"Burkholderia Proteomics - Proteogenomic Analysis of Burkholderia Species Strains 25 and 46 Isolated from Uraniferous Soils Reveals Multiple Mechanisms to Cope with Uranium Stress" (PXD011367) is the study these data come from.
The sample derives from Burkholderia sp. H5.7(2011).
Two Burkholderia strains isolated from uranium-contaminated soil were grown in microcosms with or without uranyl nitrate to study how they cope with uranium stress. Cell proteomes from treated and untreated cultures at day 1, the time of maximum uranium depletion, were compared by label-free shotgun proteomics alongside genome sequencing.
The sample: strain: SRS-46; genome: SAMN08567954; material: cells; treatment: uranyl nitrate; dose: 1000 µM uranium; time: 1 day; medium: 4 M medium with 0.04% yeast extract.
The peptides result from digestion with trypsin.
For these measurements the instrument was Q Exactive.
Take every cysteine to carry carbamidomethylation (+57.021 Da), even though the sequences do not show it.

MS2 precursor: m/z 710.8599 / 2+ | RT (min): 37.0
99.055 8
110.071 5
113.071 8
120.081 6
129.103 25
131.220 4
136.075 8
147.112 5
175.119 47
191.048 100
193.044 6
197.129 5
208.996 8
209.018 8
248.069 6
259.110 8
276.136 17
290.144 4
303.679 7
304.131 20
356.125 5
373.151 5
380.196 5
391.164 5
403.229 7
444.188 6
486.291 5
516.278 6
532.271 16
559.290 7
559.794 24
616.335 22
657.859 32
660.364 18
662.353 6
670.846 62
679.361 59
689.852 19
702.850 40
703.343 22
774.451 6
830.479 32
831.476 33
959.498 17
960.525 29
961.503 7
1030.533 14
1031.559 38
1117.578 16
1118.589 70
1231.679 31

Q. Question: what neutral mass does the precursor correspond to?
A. Applying (m/z − 1.00728) × 2 yields 1419.705 Da.

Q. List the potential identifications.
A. (carb)-M(ox)ISAEGLKEIDR
Estimated confidence: 0.90

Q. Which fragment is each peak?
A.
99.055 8 ?
110.071 5 ?
113.071 8 ?
120.081 6 ?
129.103 25 ?
131.220 4 ?
136.075 8 ?
147.112 5 ?
175.119 47 y1+
191.048 100 b1+
193.044 6 ?
197.129 5 ?
208.996 8 ?
209.018 8 ?
248.069 6 ?
259.110 8 ?
276.136 17 a2+
290.144 4 y2+
303.679 7 ?
304.131 20 b2+
356.125 5 ?
373.151 5 b3-H2O+
380.196 5 ?
391.164 5 b3+
403.229 7 y3+
444.188 6 b4-H2O+
486.291 5 ?
516.278 6 ?
532.271 16 y4+
559.290 7 y10++
559.794 24 ?
616.335 22 ?
657.859 32 ?
660.364 18 y5+
662.353 6 ?
670.846 62 ?
679.361 59 ?
689.852 19 ?
702.850 40 ?
703.343 22 ?
774.451 6 ?
830.479 32 y7+
831.476 33 y7+ iso1
959.498 17 y8+
960.525 29 ?
961.503 7 ?
1030.533 14 y9+
1031.559 38 ?
1117.578 16 y10+
1118.589 70 ?
1231.679 31 ?

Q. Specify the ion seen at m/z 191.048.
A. m/z 191.048: b1+, the first residue (M), charge 1+.

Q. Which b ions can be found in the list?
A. b1, b2 and b3.

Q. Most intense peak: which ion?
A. You are looking at b1+ at m/z 191.048, which corresponds to the first residue (M), charge 1+.